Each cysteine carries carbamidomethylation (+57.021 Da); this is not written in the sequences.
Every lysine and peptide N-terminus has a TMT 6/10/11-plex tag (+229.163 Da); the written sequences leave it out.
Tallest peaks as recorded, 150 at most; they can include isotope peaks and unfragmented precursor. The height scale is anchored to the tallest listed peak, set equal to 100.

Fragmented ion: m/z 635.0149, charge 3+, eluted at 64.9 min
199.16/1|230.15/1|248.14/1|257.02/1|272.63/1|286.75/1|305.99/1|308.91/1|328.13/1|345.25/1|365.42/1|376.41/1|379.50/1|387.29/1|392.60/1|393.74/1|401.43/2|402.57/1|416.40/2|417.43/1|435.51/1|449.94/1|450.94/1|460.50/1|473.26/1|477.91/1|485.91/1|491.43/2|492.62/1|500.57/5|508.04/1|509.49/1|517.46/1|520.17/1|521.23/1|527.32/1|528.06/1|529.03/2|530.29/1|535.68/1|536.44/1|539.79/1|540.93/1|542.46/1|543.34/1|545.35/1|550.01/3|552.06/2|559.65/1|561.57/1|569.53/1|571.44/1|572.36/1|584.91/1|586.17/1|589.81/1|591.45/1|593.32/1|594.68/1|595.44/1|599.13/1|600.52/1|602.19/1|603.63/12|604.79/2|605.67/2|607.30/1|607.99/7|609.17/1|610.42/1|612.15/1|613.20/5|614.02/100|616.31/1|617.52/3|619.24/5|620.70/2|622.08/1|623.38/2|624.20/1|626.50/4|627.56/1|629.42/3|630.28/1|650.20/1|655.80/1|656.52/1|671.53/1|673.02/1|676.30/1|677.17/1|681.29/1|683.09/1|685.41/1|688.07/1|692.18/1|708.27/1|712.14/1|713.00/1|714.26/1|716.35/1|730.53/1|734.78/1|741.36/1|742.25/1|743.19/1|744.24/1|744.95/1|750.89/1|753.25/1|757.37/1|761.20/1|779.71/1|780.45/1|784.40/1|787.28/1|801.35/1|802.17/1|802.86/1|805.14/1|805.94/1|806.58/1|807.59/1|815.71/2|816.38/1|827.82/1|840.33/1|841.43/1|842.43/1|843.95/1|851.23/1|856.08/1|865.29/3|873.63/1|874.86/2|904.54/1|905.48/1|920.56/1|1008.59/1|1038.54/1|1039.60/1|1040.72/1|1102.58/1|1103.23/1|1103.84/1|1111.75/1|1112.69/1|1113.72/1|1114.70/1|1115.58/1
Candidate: RGETQPTVEM[Oxidation]IAAVR (prob. 99%)
Intensity explained: 46%
Backbone bonds with an ion: 6 of 14
Protein: deoxyribose-phosphate aldolase (PAPYR_5681, A0ABQ8ULX1)
Species: Paratrimastix pyriformis
Neutral mass: 1902.023 Da
Stretches of unproven order: R1-Q5, P6-T7, M10-I11, A12-V14
Fragment annotation: [(401.43, "b5^2"), (416.40, "y4"), (417.43, "y4+i"), (500.57, "b7^2"), (550.01, "b8^2"), (552.06, "y10^2"), (614.02, "b9^2"), (865.29, "b14^2")]

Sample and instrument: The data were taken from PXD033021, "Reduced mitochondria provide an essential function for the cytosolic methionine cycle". The sample was prepared from Paratrimastix pyriformis. Sample conditions: material: cells; tmt channels: differential centrifugation subcellular fractions (LOPIT). Digestion protease: trypsin. The instrument was Orbitrap Fusion, and the fragmentation method was CID. Low-resolution MS/MS; allow 0.5 m/z on fragment masses.